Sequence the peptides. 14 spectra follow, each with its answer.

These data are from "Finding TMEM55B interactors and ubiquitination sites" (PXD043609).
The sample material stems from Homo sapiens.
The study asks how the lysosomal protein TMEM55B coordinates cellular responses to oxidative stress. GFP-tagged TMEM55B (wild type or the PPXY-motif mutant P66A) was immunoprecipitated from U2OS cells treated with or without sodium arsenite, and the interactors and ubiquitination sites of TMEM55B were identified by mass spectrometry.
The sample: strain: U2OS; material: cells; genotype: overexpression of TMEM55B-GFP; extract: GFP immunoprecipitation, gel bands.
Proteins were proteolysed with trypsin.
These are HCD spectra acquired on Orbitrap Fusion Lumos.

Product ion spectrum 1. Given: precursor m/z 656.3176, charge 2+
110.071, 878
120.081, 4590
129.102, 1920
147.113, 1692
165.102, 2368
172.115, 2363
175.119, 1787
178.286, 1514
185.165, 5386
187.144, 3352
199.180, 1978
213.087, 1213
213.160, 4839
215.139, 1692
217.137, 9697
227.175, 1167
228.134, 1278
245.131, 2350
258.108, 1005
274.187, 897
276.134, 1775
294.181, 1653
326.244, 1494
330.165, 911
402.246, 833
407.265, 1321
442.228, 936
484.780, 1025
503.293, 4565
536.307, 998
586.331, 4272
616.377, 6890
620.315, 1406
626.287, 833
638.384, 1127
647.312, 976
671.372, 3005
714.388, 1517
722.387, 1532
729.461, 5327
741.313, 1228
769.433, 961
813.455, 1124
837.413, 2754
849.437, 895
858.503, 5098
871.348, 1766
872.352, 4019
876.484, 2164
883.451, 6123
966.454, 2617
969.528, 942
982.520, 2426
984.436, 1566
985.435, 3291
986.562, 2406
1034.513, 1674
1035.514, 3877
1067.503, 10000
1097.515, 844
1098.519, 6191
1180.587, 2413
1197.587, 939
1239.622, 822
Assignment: MLTEDWELFK
Est. probability: 0.99
Order not shown by the fragments: none
Assigned peaks: 147.113 is y1; 294.181 is y2; 407.265 is y3; 536.307 is y4; 722.387 is y5; 837.413 is y6; 966.454 is y7; 1067.503 is y8; 1180.587 is y9; 245.131 is b2; 129.102 is y1-H2O; 217.137 is a2; 647.312 is p-H2O^2; 120.081 is imm(F)

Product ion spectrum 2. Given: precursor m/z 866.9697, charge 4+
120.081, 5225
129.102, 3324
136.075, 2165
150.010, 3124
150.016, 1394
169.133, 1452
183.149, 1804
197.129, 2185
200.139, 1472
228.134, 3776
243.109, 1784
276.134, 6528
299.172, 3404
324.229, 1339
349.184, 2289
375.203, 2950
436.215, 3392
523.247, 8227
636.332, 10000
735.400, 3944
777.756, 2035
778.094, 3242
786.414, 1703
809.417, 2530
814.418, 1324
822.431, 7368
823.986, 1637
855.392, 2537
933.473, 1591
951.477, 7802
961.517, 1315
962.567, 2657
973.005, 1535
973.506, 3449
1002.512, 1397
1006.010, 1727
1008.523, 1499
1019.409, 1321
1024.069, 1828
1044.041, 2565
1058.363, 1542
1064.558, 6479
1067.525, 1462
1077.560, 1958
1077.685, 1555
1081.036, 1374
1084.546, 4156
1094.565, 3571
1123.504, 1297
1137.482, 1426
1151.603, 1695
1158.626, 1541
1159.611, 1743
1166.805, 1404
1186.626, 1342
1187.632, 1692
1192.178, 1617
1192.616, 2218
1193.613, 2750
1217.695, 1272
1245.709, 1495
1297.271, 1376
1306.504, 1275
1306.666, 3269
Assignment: FQVYYLGNVPVAKPVGVDVINGALESVLSSSSR
Est. probability: 0.90
Order not shown by the fragments: F1-Q2, Y4-L6, G7-V9, P10-I20, G22-A23, S31-R33
Assigned peaks: 349.184 is y3; 436.215 is y4; 523.247 is y5; 636.332 is y6; 735.400 is y7; 822.431 is y8; 951.477 is y9; 1064.558 is y10; 1192.616 is y12; 1306.666 is y13; 276.134 is b2; 375.203 is b3; 814.418 is b6; 1084.546 is b9; 1067.525 is b9-NH3; 786.414 is a6; 169.133 is internal VP-CO; 197.129 is internal VP; 200.139 is internal AK; 228.134 is internal QV; 243.109 is internal NGA; 120.081 is imm(F); 136.075 is imm(Y); 1193.613 is y12+i

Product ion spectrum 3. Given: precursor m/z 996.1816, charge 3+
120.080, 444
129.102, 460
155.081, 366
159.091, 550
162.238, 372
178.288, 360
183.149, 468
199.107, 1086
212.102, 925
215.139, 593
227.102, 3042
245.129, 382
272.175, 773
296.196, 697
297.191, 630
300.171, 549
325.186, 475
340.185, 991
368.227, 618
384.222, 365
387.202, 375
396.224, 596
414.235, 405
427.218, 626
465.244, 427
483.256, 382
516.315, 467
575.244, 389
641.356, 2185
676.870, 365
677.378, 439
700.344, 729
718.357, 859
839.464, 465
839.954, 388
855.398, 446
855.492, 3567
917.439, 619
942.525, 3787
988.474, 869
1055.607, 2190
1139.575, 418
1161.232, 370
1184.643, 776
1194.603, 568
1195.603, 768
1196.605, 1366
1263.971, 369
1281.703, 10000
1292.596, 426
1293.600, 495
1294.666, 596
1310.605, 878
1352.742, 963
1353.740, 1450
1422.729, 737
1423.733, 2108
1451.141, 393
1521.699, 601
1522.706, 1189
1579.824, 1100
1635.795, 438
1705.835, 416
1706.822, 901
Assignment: WLSSPFPSSSFSPGGLAPEISPLEVLER
Est. probability: 0.90
Order not shown by the fragments: W1-L2, S4-F6, P7-S12, P13-G15, P22-E24, V25-R28
Assigned peaks: 516.315 is y4; 855.492 is y7; 942.525 is y8; 1055.607 is y9; 1184.643 is y10; 1281.703 is y11; 641.356 is y11^2; 1352.742 is y12; 676.870 is y12^2; 300.171 is b2; 387.202 is b3; 718.357 is b6; 1310.605 is b12; 1521.699 is b15; 1705.835 is b17; 700.344 is b6-H2O; 1292.596 is b12-H2O; 272.175 is a2; 155.081 is internal PG; 199.107 is internal PE-CO; 212.102 is internal PGG; 227.102 is internal PE; 245.129 is internal PF; 325.186 is internal PGGL; 340.185 is internal PEI; 396.224 is internal PGGLA; 427.218 is internal PEIS; 120.080 is imm(F); 159.091 is imm(W); 677.378 is y12^2+i; 1293.600 is b12-H2O+i; 1353.740 is y12+i

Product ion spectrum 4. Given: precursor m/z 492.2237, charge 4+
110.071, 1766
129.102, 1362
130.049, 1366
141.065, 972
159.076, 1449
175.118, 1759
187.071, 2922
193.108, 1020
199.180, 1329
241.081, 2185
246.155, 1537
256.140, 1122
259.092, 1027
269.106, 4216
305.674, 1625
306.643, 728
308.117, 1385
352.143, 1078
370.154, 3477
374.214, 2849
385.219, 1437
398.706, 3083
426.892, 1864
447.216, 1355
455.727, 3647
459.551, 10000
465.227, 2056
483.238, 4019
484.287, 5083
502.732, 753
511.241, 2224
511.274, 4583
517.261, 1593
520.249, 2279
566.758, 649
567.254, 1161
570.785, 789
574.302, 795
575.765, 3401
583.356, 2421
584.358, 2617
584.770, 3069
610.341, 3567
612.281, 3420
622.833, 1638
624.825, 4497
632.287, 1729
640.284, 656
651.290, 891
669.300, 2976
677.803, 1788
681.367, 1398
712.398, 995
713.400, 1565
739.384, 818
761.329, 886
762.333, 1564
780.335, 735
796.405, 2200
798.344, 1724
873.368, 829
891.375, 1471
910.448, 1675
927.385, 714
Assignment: HMTLEGEEENGEVHQAR
Est. probability: 0.99
Order not shown by the fragments: H1-M2
Assigned peaks: 175.118 is y1; 246.155 is y2; 374.214 is y3; 511.274 is y4; 256.140 is y4^2; 610.341 is y5; 305.674 is y5^2; 739.384 is y6; 796.405 is y7; 398.706 is y7^2; 910.448 is y8; 455.727 is y8^2; 520.249 is y9^2; 584.770 is y10^2; 677.803 is y12^2; 269.106 is b2; 370.154 is b3; 483.238 is b4; 612.281 is b5; 306.643 is b5^2; 669.300 is b6; 798.344 is b7; 927.385 is b8; 447.216 is y8-NH3^2; 511.241 is y9-H2O^2; 575.765 is y10-H2O^2; 640.284 is y11-H2O^2; 352.143 is b3-H2O; 465.227 is b4-H2O; 651.290 is b6-H2O; 780.335 is b7-H2O; 159.076 is internal EG-CO; 187.071 is internal EG; 241.081 is internal EE-H2O; 259.092 is internal EE; 110.071 is imm(H)

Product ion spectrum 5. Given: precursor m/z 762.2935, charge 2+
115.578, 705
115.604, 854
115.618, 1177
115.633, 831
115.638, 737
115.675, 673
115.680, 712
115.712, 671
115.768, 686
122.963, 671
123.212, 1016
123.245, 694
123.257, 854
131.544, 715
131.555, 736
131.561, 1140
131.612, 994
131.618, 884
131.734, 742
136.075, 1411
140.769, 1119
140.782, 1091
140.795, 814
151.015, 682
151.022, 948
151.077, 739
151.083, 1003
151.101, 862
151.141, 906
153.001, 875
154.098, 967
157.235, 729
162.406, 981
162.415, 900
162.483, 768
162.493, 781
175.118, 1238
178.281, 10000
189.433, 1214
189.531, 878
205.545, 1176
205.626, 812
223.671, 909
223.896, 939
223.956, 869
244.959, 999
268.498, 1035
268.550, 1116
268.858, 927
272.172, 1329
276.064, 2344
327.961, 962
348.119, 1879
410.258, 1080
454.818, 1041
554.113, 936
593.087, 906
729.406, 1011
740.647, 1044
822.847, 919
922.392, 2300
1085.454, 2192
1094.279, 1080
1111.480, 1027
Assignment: DC(cam)YYDNSTTC(cam)PK
Est. probability: 0.90
Order not shown by the fragments: D1-C2, D5-K12
Assigned peaks: 922.392 is y8; 1085.454 is y9; 276.064 is b2; 136.075 is imm(Y)

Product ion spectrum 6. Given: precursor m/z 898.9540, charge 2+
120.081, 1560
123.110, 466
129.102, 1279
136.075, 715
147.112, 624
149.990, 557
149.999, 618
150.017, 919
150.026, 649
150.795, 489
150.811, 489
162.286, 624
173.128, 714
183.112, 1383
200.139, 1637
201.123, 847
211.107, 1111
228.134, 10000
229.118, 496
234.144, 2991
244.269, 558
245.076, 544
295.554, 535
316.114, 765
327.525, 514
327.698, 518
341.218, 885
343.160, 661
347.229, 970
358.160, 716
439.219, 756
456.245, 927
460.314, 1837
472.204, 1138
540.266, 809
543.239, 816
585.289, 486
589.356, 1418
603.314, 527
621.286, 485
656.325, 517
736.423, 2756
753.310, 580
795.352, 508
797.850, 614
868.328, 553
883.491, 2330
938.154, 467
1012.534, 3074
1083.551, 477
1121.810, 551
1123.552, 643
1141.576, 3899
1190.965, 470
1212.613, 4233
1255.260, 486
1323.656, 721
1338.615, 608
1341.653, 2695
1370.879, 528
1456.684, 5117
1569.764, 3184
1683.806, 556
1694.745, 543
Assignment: INLDEAEEFFELISK
Est. probability: 0.99
Order not shown by the fragments: none
Assigned peaks: 147.112 is y1; 234.144 is y2; 347.229 is y3; 460.314 is y4; 589.356 is y5; 736.423 is y6; 883.491 is y7; 1012.534 is y8; 1141.576 is y9; 1212.613 is y10; 1341.653 is y11; 1456.684 is y12; 1569.764 is y13; 1683.806 is y14; 228.134 is b2; 341.218 is b3; 456.245 is b4; 585.289 is b5; 656.325 is b6; 129.102 is y1-H2O; 1323.656 is y11-H2O; 211.107 is b2-NH3; 439.219 is b4-NH3; 200.139 is a2; 173.128 is internal IS-CO; 183.112 is internal IS-H2O; 201.123 is internal IS; 229.118 is internal LD; 245.076 is internal DE; 316.114 is internal DEA; 343.160 is internal NLD; 358.160 is internal LDE; 472.204 is internal NLDE; 120.081 is imm(F)

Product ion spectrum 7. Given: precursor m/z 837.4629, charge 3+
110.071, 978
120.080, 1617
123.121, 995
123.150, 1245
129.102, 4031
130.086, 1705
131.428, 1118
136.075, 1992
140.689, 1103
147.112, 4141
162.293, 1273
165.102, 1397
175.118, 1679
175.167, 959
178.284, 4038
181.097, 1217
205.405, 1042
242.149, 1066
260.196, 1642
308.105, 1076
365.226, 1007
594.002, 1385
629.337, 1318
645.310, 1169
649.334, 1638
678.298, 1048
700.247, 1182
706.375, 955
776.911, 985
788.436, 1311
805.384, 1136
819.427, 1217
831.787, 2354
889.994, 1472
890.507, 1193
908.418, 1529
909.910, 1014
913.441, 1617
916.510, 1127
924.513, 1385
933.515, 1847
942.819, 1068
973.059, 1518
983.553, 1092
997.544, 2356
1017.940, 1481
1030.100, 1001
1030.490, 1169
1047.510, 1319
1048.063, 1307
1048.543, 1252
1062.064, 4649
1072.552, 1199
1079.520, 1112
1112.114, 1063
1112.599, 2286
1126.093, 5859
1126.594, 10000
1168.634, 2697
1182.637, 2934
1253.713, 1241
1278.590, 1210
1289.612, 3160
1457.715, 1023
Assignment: FC(cam)QLLWRPRPPTLLSQEQIK
Est. probability: 0.90
Order not shown by the fragments: Q3-R9, P10-T12
Assigned peaks: 147.112 is y1; 260.196 is y2; 1253.713 is y11; 788.436 is y19^3; 308.105 is b2; 629.337 is b9^2; 776.911 is b12^2; 889.994 is b14^2; 933.515 is b15^2; 997.544 is b16^2; 1062.064 is b17^2; 1126.093 is b18^2; 1182.637 is b19^2; 129.102 is y1-H2O; 130.086 is y1-NH3; 916.510 is y15-NH3^2; 973.059 is y16-NH3^2; 645.310 is b5-NH3; 924.513 is b15-H2O^2; 831.787 is p-NH3^3; 120.080 is imm(F); 1126.594 is b18^2+i

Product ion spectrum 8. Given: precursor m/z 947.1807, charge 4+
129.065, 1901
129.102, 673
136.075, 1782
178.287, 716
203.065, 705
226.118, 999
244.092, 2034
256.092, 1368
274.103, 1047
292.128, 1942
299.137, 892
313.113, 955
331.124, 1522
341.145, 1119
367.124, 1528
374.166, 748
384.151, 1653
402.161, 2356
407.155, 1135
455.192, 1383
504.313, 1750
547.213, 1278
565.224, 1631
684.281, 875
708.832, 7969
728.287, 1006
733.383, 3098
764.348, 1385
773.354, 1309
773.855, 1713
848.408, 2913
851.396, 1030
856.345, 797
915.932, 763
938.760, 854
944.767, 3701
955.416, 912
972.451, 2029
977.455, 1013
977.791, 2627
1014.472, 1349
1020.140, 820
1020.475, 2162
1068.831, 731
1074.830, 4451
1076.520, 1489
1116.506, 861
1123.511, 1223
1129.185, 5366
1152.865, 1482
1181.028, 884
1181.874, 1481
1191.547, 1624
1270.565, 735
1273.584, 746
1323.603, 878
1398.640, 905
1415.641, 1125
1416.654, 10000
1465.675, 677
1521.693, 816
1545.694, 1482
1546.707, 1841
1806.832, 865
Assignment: GADSAYYQVGQTGKEGTENQGVEPQDEVDGGDTQKK
Est. probability: 0.99
Order not shown by the fragments: G1-A2, G10-Q11, T12-E18, N19-Q20, G21-V22, P24-Q25, E27-V28, G30-D32, T33-K36
Assigned peaks: 504.313 is y4; 733.383 is y7; 848.408 is y8; 1076.520 is y10; 1191.547 is y11; 1416.654 is y13; 708.832 is y13^2; 1545.694 is y14; 773.354 is y14^2; 851.396 is y16^2; 972.451 is y18^2; 1323.603 is y25^2; 1465.675 is y28^2; 977.455 is y28^3; 1020.140 is y29^3; 129.065 is b2; 244.092 is b3; 331.124 is b4; 402.161 is b5; 565.224 is b6; 728.287 is b7; 856.345 is b8; 955.416 is b9; 129.102 is y1-H2O; 1398.640 is y13-H2O; 764.348 is y14-H2O^2; 313.113 is b4-H2O; 384.151 is b5-H2O; 547.213 is b6-H2O; 374.166 is a5; 203.065 is internal DS; 226.118 is internal PQ; 256.092 is internal ADS-H2O; 274.103 is internal ADS; 292.128 is internal YQ; 341.145 is internal PQD; 455.192 is internal YYQ; 684.281 is internal PQDEVD; 136.075 is imm(Y); 773.855 is y14^2+i; 977.791 is y28^3+i; 1020.475 is y29^3+i; 1546.707 is y14+i

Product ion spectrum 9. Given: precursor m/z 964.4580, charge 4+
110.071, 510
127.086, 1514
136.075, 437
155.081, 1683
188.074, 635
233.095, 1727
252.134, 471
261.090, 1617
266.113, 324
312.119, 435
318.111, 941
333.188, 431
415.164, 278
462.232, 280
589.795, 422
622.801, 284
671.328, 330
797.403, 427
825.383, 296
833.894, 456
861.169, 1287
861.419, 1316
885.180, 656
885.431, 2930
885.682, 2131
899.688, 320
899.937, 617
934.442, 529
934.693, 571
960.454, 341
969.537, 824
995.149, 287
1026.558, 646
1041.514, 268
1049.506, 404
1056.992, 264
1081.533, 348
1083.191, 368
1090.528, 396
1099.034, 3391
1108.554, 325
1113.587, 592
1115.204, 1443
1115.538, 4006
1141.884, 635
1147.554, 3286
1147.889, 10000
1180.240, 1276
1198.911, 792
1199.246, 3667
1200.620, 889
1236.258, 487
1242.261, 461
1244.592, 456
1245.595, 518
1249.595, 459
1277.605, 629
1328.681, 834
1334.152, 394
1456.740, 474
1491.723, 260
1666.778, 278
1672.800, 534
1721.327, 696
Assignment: MEGPPPTYSEVIGHYPGSSFQHQQSSGPPSLLEGTR
Est. probability: 0.99
Order not shown by the fragments: M1-E2, P6-Y8, S9-V11, G13-Y15, P16-Q21, P28-L32, G34-R36
Assigned peaks: 333.188 is y3; 462.232 is y4; 969.537 is y9; 1026.558 is y10; 1113.587 is y11; 1200.620 is y12; 1328.681 is y13; 1456.740 is y14; 797.403 is y15^2; 1099.034 is y21^2; 1277.605 is y24^2; 1334.152 is y25^2; 1491.723 is y28^2; 1115.204 is y31^3; 1147.554 is y32^3; 885.180 is y33^4; 1198.911 is y34^3; 261.090 is b2; 318.111 is b3; 415.164 is b4; 1090.528 is y21-NH3^2; 233.095 is a2; 252.134 is internal GPP; 110.071 is imm(H); 136.075 is imm(Y); 1115.538 is y31^3+i; 1147.889 is y32^3+i

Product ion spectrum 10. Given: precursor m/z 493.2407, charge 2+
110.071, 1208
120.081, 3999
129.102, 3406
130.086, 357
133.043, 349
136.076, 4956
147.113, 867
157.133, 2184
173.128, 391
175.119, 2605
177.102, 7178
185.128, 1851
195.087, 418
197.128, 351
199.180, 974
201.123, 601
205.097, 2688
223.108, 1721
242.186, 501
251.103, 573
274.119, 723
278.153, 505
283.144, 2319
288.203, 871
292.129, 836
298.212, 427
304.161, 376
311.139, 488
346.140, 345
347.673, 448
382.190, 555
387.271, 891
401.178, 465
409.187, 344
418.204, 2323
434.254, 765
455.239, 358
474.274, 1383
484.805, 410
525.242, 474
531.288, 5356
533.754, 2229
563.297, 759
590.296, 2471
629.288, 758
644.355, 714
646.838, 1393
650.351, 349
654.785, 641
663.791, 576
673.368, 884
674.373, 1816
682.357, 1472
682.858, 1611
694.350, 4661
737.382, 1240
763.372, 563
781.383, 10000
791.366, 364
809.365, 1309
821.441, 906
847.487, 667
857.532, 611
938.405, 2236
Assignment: GFSYLNER
Est. probability: 0.99
Order not shown by the fragments: G1-F2
Assigned peaks: 175.119 is y1; 304.161 is y2; 418.204 is y3; 531.288 is y4; 694.350 is y5; 781.383 is y6; 205.097 is b2; 292.129 is b3; 401.178 is y3-NH3; 763.372 is y6-H2O; 382.190 is y6-H2O^2; 274.119 is b3-H2O; 177.102 is a2; 223.108 is internal SY-CO; 251.103 is internal SY; 120.081 is imm(F); 136.076 is imm(Y)

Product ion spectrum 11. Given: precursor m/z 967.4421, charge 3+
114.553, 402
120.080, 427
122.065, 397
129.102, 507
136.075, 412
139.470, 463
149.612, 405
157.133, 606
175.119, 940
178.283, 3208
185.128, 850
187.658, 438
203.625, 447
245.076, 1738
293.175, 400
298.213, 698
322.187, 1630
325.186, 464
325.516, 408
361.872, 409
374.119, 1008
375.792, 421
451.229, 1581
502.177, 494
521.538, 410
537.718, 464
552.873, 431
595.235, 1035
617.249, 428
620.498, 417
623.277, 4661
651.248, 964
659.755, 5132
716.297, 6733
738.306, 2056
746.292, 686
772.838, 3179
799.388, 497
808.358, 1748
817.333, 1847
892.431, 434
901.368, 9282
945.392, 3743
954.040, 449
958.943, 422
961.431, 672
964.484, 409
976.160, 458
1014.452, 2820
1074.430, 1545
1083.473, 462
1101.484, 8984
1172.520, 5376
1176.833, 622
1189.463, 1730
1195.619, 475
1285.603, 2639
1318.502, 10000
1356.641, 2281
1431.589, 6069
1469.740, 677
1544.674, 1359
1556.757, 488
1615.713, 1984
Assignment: (ac)-SSEDREAQEDELLALASIYDGDEFR
Est. probability: 0.99
Order not shown by the fragments: S1-R5, G21-D22
Assigned peaks: 175.119 is y1; 322.187 is y2; 451.229 is y3; 623.277 is y5; 738.306 is y6; 901.368 is y7; 1014.452 is y8; 1101.484 is y9; 1172.520 is y10; 1285.603 is y11; 1356.641 is y12; 617.249 is b5; 746.292 is b6; 817.333 is b7; 945.392 is b8; 1074.430 is b9; 537.718 is b9^2; 1189.463 is b10; 595.235 is b10^2; 1318.502 is b11; 659.755 is b11^2; 1431.589 is b12; 716.297 is b12^2; 1544.674 is b13; 772.838 is b13^2; 1615.713 is b14; 808.358 is b14^2; 1083.473 is y9-H2O; 651.248 is b11-NH3^2; 961.431 is p-H2O^3; 157.133 is internal LA-CO; 185.128 is internal LA; 245.076 is internal ED; 298.213 is internal LLA; 374.119 is internal EDE; 502.177 is internal QEDE; 120.080 is imm(F); 136.075 is imm(Y)

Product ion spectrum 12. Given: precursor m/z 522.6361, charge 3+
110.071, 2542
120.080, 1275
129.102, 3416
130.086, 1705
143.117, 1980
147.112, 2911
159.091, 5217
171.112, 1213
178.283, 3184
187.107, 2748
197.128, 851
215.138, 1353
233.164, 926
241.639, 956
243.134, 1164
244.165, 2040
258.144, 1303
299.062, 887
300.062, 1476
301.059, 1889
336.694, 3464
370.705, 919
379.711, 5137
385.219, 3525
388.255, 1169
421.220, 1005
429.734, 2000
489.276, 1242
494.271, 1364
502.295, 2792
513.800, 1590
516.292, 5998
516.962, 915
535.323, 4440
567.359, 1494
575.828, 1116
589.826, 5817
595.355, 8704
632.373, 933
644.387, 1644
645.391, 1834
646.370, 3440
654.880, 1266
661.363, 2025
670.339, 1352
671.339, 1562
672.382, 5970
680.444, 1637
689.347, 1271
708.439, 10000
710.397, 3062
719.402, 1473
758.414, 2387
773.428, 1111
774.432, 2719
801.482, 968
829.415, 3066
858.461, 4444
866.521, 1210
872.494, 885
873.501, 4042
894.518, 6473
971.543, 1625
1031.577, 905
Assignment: ERVPILWHFLQK
Est. probability: 0.95
Order not shown by the fragments: E1-V3
Assigned peaks: 147.112 is y1; 388.255 is y3; 535.323 is y4; 672.382 is y5; 336.694 is y5^2; 858.461 is y6; 429.734 is y6^2; 971.543 is y7; 385.219 is b3; 241.639 is b4^2; 595.355 is b5; 708.439 is b6; 894.518 is b7; 1031.577 is b8; 516.292 is b8^2; 589.826 is b9^2; 646.370 is b10^2; 710.397 is b11^2; 129.102 is y1-H2O; 130.086 is y1-NH3; 258.144 is y2-NH3; 421.220 is y6-NH3^2; 567.359 is a5; 680.444 is a6; 866.521 is a7; 516.962 is p-NH3^3; 197.128 is internal VP; 110.071 is imm(H); 120.080 is imm(F); 159.091 is imm(W)

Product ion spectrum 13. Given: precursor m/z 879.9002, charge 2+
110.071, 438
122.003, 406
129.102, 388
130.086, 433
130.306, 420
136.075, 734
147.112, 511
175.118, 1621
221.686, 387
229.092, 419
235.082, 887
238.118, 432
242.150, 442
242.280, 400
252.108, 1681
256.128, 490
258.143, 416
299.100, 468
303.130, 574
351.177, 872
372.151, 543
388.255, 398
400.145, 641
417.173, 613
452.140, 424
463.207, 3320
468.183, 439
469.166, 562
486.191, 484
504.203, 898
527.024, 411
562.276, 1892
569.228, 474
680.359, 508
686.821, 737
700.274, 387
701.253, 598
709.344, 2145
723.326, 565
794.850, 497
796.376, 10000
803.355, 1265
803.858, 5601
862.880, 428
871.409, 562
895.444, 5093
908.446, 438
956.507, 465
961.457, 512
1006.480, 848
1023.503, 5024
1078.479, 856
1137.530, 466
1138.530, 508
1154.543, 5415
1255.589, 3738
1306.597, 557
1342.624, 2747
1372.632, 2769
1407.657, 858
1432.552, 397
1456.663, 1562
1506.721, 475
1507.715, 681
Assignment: TSNNSTMQVSFVC(cam)QR
Est. probability: 0.99
Order not shown by the fragments: T1-N3, C13-Q14
Assigned peaks: 175.118 is y1; 463.207 is y3; 562.276 is y4; 709.344 is y5; 796.376 is y6; 895.444 is y7; 1023.503 is y8; 1154.543 is y9; 1255.589 is y10; 1342.624 is y11; 1456.663 is y12; 303.130 is b3; 417.173 is b4; 504.203 is b5; 1006.480 is y8-NH3; 400.145 is b4-NH3; 486.191 is b5-H2O; 229.092 is internal NN

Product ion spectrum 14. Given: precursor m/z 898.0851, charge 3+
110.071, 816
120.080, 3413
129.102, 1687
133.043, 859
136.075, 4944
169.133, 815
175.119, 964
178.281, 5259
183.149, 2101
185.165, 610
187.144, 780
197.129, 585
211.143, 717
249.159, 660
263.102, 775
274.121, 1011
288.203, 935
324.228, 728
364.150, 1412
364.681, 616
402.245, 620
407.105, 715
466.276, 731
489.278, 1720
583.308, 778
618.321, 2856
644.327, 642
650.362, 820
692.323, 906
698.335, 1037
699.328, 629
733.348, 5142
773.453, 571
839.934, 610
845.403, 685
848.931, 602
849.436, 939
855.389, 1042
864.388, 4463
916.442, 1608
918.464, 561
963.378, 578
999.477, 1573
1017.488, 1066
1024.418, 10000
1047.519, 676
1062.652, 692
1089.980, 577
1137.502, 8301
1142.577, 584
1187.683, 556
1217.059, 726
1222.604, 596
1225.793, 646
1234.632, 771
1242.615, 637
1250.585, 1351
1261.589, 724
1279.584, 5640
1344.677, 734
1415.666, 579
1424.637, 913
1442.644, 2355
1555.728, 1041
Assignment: (pyro)-QITKEDFATFDYILC(cam)MDESNLR
Est. probability: 0.99
Order not shown by the fragments: Q1-E5, F10-D11
Assigned peaks: 175.119 is y1; 288.203 is y2; 402.245 is y3; 489.278 is y4; 618.321 is y5; 733.348 is y6; 864.388 is y7; 1024.418 is y8; 1137.502 is y9; 1250.585 is y10; 583.308 is b5; 698.335 is b6; 845.403 is b7; 916.442 is b8; 1017.488 is b9; 1279.584 is b11; 1442.644 is b12; 1555.728 is b13; 999.477 is b9-H2O; 1424.637 is b12-H2O; 197.129 is a2; 263.102 is internal DF; 274.121 is internal LC(cam); 364.150 is internal TFD; 407.105 is internal C(cam)MD; 120.080 is imm(F); 133.043 is imm(C(cam)); 136.075 is imm(Y)